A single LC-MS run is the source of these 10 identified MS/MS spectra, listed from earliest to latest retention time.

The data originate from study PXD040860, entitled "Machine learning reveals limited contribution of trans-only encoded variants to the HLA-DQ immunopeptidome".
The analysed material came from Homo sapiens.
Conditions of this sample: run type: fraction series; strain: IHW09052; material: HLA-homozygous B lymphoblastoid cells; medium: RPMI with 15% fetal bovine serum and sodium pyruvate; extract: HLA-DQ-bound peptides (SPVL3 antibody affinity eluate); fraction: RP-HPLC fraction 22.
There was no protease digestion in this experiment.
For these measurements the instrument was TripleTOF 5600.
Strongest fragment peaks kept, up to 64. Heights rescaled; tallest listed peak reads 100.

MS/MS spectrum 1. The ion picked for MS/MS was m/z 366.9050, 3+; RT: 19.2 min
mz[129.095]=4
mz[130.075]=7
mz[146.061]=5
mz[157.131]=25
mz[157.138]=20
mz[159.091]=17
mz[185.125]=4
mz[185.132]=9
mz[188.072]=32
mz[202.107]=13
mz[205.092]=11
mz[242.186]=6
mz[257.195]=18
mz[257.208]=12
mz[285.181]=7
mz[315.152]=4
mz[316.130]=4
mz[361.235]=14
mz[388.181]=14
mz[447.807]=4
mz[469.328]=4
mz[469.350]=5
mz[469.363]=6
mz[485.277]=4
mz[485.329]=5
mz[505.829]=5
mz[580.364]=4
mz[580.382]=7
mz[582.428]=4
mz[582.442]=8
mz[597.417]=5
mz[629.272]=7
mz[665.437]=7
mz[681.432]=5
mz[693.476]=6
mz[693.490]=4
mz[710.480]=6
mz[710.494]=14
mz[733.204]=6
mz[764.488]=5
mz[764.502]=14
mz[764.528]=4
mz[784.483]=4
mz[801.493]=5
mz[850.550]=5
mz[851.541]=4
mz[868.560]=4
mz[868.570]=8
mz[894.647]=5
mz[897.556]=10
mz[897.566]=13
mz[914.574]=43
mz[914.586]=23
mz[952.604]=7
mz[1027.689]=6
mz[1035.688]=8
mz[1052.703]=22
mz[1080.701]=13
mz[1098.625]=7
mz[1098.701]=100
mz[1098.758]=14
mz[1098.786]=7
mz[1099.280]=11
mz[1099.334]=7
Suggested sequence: AILKKVIQW
How sure: fairly confident
Monoisotopic mass: 1097.6961 Da | Share of listed intensity explained: 31%
Fragment assignments: 801.493 is y6, 914.586 is y7, 185.125 is b2, 447.807 is b8++, 316.130 is y2-NH3, 784.483 is y6-NH3, 897.556 is y7-NH3, 505.829 is y8-NH3++, 157.131 is a2, 361.235 is parent-NH3+++, 1098.701 is parent, 159.091 is imm. W

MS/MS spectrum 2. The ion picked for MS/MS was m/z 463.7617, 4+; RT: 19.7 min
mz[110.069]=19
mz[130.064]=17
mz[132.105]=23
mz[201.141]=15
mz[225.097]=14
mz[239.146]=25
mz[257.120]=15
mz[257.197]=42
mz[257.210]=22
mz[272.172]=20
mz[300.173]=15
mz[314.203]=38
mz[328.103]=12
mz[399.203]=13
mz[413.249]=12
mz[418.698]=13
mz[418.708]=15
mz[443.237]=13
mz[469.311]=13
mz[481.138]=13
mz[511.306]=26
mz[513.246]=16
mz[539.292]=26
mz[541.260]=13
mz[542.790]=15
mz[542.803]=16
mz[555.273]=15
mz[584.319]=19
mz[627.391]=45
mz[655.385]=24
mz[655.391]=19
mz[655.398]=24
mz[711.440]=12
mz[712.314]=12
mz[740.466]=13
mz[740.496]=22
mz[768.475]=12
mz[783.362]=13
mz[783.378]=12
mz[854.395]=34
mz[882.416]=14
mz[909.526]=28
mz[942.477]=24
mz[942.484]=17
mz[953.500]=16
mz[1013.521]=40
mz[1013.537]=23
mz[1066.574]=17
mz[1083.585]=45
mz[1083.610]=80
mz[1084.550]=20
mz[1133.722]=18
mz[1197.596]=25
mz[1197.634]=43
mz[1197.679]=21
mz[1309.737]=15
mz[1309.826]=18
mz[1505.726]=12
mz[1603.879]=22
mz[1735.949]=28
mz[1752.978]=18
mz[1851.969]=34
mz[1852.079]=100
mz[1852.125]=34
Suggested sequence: VQKWLLAAGAQKCHSVI
How sure: fairly confident
Monoisotopic mass: 1851.0189 Da | Share of listed intensity explained: 19%
Fragment assignments: 443.237 is y8++, 942.484 is y9, 1013.521 is y10, 1084.550 is y11, 542.790 is y11++, 1197.634 is y12, 1752.978 is y16, 655.391 is b5, 768.475 is b6, 399.203 is y7-NH3++, 1735.949 is y16-NH3, 1603.879 is b15-H2O, 110.069 is imm. H

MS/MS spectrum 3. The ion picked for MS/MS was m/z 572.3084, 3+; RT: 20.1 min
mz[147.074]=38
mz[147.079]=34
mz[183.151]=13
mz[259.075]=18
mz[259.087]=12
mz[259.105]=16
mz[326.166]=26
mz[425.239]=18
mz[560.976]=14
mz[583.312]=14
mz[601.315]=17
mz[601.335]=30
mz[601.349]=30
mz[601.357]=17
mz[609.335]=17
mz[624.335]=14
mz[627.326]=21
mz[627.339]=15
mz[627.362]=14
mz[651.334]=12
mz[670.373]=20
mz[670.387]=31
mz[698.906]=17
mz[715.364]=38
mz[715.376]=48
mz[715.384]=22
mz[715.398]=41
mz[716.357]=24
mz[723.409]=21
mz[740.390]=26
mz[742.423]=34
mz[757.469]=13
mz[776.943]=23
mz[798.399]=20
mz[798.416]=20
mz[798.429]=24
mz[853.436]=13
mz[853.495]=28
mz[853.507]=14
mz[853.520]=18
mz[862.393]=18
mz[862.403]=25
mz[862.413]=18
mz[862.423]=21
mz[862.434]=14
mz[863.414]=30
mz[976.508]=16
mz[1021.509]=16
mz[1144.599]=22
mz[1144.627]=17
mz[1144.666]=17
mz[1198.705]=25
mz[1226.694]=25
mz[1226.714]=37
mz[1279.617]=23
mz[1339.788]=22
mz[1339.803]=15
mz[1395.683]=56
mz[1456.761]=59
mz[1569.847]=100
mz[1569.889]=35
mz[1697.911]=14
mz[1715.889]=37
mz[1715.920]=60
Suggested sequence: VPIDTTIIM[+15.9949]NGRQIQ
How sure: fairly confident
Monoisotopic mass: 1713.9084 Da | Share of listed intensity explained: 12%
Fragment assignments: 147.074 is y1, 601.335 is y5, 715.384 is y6, 862.423 is y7, 425.239 is b4, 627.339 is b6, 853.507 is b8, 798.416 is y7-CH4SO, 609.335 is b6-H2O

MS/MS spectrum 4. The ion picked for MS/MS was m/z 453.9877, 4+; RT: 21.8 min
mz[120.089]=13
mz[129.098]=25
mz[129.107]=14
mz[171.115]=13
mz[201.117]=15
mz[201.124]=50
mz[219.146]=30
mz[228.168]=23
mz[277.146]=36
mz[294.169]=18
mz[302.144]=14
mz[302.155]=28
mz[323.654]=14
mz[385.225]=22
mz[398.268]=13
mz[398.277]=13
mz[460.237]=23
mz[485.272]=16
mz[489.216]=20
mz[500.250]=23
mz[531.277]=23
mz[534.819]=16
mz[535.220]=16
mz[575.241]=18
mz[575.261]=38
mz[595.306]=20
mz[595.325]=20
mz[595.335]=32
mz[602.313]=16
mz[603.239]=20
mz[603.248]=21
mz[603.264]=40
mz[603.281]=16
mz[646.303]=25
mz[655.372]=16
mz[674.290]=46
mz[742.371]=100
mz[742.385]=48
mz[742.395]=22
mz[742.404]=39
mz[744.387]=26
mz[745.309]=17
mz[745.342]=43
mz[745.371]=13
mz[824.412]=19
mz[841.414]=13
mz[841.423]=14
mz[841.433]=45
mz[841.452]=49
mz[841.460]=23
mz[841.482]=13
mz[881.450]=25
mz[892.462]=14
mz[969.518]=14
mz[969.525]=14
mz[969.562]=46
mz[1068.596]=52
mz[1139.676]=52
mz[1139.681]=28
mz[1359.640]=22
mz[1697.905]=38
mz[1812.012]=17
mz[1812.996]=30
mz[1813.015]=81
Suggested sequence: DIRDCAAVKVFHRPW
How sure: confident
Monoisotopic mass: 1811.9253 Da | Share of listed intensity explained: 34%
Fragment assignments: 302.155 is y2, 595.306 is y4, 742.385 is y5, 841.452 is y6, 969.525 is y7, 485.272 is y7++, 1068.596 is y8, 534.819 is y8++, 1697.905 is y14, 385.225 is b3, 500.250 is b4, 603.248 is b5, 674.290 is b6, 745.342 is b7, 824.412 is y6-NH3, 201.124 is a2, 575.261 is a5, 646.303 is a6, 398.277 is int. AVKV

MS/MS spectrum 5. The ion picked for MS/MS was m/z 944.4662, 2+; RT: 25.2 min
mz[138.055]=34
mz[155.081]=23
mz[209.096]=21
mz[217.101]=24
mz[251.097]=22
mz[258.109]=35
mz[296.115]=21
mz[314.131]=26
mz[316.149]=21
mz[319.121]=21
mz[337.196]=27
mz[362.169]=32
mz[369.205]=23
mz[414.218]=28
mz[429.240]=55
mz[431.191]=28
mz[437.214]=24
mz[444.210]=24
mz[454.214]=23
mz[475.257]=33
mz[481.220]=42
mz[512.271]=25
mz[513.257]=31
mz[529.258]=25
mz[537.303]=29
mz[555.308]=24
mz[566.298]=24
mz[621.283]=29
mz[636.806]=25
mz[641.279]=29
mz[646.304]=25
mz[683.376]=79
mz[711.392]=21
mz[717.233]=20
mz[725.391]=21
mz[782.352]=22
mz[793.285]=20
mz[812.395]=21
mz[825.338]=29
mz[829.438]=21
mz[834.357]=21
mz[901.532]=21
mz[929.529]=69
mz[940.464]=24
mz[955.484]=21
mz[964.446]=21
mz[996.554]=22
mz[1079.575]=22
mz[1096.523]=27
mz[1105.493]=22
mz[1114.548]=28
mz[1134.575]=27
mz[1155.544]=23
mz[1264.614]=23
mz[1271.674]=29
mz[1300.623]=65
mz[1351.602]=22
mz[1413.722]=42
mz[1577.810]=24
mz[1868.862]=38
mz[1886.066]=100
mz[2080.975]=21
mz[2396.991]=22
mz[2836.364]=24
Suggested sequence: SPEKLQETSNWLLSQQ
How sure: fairly confident
Monoisotopic mass: 1886.9374 Da | Share of listed intensity explained: 25%
Fragment assignments: 362.169 is y3, 475.257 is y4, 314.131 is b3, 555.308 is b5, 683.376 is b6, 1114.548 is b10, 1300.623 is b11, 1413.722 is b12, 258.109 is y2-NH3, 537.303 is b5-H2O, 1096.523 is b10-H2O, 414.218 is int. NWL, 725.391 is int. PEKLQE

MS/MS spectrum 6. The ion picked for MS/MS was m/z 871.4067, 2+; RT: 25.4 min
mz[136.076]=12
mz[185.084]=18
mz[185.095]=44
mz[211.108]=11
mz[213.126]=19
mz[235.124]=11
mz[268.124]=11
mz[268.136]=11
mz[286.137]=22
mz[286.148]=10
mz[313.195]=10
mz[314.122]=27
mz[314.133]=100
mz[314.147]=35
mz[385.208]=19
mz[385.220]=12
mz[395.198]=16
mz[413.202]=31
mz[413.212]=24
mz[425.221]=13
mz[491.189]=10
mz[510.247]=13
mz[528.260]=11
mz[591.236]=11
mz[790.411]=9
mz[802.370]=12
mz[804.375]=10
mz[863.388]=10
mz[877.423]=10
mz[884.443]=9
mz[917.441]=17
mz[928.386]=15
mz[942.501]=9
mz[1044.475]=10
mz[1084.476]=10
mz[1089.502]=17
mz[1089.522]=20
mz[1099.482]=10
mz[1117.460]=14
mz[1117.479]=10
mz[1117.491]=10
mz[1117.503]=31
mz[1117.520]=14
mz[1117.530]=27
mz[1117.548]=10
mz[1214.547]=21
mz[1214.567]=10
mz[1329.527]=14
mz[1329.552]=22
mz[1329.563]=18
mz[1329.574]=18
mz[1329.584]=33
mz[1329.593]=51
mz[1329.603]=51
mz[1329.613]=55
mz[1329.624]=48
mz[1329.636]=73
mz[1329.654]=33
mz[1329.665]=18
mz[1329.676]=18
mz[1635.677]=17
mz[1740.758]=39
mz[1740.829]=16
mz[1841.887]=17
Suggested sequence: SPEVPSTLEVYSCHPP
How sure: fairly confident
Monoisotopic mass: 1740.8029 Da | Share of listed intensity explained: 28%
Fragment assignments: 213.126 is y2, 802.370 is y7, 1044.475 is y9, 1329.613 is y12, 185.095 is b2, 314.133 is b3, 413.202 is b4, 510.247 is b5, 1214.547 is y11-H2O, 395.198 is b4-H2O, 286.137 is a3, 385.208 is a4, 136.076 is imm. Y

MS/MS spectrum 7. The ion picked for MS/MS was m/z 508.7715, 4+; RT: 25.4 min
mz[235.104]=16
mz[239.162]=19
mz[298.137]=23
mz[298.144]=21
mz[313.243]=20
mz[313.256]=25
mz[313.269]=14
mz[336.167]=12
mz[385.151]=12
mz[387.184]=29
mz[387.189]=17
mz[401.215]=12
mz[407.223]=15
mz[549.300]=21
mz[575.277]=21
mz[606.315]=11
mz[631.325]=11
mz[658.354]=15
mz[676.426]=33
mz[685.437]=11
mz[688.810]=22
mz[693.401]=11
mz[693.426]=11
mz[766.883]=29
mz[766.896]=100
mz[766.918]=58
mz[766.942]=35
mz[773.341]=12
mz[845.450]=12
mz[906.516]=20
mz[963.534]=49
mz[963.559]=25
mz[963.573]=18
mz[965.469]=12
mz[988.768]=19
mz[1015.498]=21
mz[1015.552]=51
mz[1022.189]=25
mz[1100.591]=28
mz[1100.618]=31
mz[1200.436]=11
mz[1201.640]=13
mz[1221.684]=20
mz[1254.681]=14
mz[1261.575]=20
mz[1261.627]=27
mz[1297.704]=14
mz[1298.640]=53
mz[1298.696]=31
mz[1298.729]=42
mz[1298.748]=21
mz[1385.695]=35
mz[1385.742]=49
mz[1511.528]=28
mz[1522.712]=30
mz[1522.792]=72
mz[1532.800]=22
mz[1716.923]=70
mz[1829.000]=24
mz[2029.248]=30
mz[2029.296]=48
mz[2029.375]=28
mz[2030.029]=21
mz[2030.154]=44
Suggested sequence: DSIAIFSPTHGMVIRKPY
How sure: confident
Monoisotopic mass: 2031.0612 Da | Share of listed intensity explained: 30%
Fragment assignments: 407.223 is y3, 676.426 is y5, 906.516 is y7, 963.534 is y8, 1100.591 is y9, 1201.640 is y10, 401.215 is y10+++, 1298.696 is y11, 1385.742 is y12, 1532.800 is y13, 766.896 is y13++, 549.300 is y14+++, 1716.923 is y15, 387.189 is b4, 298.137 is b3-H2O, 336.167 is int. PTH

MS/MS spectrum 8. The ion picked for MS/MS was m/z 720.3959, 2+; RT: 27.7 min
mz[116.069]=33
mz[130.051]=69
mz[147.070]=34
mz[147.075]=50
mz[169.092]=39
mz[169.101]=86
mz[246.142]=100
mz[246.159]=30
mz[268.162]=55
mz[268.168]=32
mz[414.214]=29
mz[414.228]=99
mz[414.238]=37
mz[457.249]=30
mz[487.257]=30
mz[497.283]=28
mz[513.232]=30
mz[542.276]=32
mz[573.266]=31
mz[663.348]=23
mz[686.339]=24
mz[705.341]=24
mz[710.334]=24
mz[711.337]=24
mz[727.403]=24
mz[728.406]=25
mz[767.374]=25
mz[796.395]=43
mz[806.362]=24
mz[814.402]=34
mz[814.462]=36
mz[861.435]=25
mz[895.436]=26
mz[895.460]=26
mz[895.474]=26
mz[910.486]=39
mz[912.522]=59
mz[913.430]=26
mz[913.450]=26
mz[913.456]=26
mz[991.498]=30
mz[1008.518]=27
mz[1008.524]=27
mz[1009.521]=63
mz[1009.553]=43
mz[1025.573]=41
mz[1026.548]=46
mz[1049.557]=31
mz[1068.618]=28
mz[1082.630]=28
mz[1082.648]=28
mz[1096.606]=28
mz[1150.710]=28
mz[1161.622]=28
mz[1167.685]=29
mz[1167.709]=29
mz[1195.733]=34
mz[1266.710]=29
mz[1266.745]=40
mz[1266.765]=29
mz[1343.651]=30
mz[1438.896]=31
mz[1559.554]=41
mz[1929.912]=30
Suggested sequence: AATNALTNGVLPAVQ
How sure: fairly confident
Monoisotopic mass: 1438.7780 Da | Share of listed intensity explained: 26%
Fragment assignments: 147.075 is y1, 246.142 is y2, 414.238 is y4, 1082.630 is y11, 814.402 is b9, 913.456 is b10, 1026.548 is b11, 130.051 is y1-NH3, 796.395 is b9-H2O, 895.460 is b10-H2O, 1008.524 is b11-H2O, 1009.521 is b11-NH3, 268.162 is int. PAV

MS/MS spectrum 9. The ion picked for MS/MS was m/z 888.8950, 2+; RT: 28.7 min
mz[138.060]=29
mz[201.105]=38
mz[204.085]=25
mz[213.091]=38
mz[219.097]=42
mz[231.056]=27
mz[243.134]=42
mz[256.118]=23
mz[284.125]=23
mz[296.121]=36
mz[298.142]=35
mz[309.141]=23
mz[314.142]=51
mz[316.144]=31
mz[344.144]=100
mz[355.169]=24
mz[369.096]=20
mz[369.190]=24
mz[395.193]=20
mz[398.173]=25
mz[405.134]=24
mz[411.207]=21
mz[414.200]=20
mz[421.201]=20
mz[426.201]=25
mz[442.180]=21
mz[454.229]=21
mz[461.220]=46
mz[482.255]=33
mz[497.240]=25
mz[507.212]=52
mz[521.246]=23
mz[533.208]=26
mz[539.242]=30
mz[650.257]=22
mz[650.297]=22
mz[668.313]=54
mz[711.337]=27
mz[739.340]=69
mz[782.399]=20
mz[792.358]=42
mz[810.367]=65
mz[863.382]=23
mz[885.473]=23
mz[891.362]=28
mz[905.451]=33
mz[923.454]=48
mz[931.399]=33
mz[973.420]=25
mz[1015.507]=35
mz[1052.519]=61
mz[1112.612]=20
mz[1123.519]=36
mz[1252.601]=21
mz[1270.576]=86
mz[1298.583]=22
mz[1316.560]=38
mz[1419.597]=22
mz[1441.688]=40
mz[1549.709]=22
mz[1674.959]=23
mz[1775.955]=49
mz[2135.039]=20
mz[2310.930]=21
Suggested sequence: DDLYPDTAGPEAALEAE
How sure: fairly confident
Monoisotopic mass: 1775.7738 Da | Share of listed intensity explained: 21%
Fragment assignments: 219.097 is y2, 461.220 is y4, 1270.576 is y13, 344.144 is b3, 507.212 is b4, 891.362 is b8, 1316.560 is b13, 284.125 is int. GPE, 539.242 is int. PDTAGP

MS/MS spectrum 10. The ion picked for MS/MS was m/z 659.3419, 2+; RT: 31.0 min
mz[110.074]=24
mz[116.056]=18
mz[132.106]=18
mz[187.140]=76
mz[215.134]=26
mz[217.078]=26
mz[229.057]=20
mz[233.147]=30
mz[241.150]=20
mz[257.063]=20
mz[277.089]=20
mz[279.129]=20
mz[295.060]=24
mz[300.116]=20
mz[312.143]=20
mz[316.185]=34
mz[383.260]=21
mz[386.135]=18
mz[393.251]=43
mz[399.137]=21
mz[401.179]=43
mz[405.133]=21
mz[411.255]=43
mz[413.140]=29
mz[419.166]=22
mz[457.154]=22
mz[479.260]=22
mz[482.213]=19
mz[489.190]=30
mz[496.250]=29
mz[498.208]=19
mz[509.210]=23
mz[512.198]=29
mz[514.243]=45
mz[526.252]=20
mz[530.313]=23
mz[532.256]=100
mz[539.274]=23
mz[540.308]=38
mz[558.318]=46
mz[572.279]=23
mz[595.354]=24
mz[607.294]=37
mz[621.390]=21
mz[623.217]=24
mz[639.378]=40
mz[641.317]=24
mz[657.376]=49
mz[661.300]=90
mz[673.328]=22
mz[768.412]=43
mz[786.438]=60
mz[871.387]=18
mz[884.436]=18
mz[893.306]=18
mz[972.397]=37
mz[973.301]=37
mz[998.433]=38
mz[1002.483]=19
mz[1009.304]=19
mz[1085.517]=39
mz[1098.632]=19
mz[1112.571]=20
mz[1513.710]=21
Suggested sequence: TITLEVEPSDTI
How sure: fairly confident
Monoisotopic mass: 1316.6711 Da | Share of listed intensity explained: 41%
Fragment assignments: 233.147 is y2, 532.256 is y5, 661.300 is y6, 1002.483 is y9, 215.134 is b2, 316.185 is b3, 558.318 is b5, 657.376 is b6, 1085.517 is b10, 514.243 is y5-H2O, 871.387 is y8-H2O, 411.255 is b4-H2O, 540.308 is b5-H2O, 639.378 is b6-H2O, 768.412 is b7-H2O, 187.140 is a2, 530.313 is a5, 300.116 is int. PSD